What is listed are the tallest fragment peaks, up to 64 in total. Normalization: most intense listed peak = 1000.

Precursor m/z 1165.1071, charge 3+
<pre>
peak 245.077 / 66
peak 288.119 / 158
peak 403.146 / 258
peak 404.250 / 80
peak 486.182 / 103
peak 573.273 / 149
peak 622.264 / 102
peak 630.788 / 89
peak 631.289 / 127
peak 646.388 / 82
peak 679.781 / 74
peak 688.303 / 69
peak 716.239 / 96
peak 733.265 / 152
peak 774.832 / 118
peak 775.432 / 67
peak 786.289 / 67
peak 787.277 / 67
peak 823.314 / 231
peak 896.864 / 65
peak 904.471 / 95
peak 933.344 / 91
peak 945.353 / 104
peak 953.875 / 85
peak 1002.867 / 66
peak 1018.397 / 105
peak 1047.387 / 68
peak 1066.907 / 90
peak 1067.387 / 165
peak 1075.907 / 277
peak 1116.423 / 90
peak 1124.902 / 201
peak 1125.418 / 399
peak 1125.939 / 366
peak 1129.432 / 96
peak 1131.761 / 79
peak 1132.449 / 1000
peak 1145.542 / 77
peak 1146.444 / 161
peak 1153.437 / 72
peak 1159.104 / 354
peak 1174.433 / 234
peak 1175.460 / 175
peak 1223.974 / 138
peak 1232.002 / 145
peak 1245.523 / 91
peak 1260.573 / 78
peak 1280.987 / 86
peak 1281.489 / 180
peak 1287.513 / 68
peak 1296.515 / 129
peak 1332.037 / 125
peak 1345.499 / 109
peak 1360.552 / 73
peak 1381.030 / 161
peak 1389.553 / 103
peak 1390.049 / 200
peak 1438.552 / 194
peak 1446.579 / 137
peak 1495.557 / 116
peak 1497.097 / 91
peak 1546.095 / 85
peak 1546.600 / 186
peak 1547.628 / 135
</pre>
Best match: TGEDTNDAENVVDEDEDGDDDGS[Phospho]DEENKKEK
Certainty: very strong, 99%
Could also be: nothing close
Modified residues: phosphorylation on S23
Elemental formula: C131H202N37O73P
Monoisotopic mass: 3492.2969 Da
Intensity explained: 84%
Backbone bonds with an ion: 20 of 30
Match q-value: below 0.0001
Precursor neutral mass: 3492.299 Da
Order not fixed by the main ion series: T1-E3, E16-D17, G18-D20, G22-D24, N27-K28, K29-K31
Labelled peaks:
  245.077 int ED
  288.119 b3
  403.146 b4
  404.250 y3
  486.182 b5-H2O
  573.273 y10-H3PO4²⁺
  622.264 y10²⁺
  630.788 y11-H3PO4²⁺
  631.289 y11-H3PO4²⁺ 13C
  646.388 y5
  679.781 y11²⁺
  688.303 y12-H3PO4²⁺
  716.239 b7-NH3
  733.265 b7
  775.432 y6
  786.289 b8-H2O
  787.277 b8-NH3
  823.314 y14²⁺
  904.471 y7
  933.344 b9
  945.353 y16²⁺
  953.875 y17-H3PO4²⁺
  1002.867 y17²⁺
  1018.397 y18-H3PO4²⁺
  1047.387 b10
  1067.387 y18²⁺
  1075.907 y19-H3PO4²⁺
  1124.902 y19²⁺
  1129.432 b11-NH3
  1132.449 precursor-H3PO4³⁺
  1145.542 y10-H3PO4
  1146.444 b11
  1159.104 precursor-H2O³⁺
  1174.433 y20²⁺
  1223.974 y21²⁺
  1232.002 y22-H3PO4²⁺
  1245.523 b12
  1260.573 y11-H3PO4
  1280.987 y22²⁺
  1281.489 y22²⁺ 13C
  1296.515 y23-H3PO4²⁺
  1332.037 y24-H3PO4²⁺
  1345.499 y23²⁺
  1360.552 b13
  1381.030 y24²⁺
  1389.553 y25-H3PO4²⁺
  1390.049 y25-H3PO4²⁺ 13C
  1438.552 y25²⁺
  1446.579 y26-H3PO4²⁺
  1495.557 y26²⁺
  1497.097 y27-H3PO4²⁺
  1546.095 y27²⁺
  1546.600 y27²⁺ 13C
  1547.628 y14-H3PO4

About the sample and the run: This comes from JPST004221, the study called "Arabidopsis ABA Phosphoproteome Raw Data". Sample: Arabidopsis thaliana. Experimental condition: strain: Col-0; genotype: wild type; material: root; treatment: abscisic acid (ABA); dose: 50 µM; time: 0 min; extract: phosphopeptide enrichment (HAMMOC). Enzyme: trypsin. Instrument: Q Exactive; fragmentation: HCD.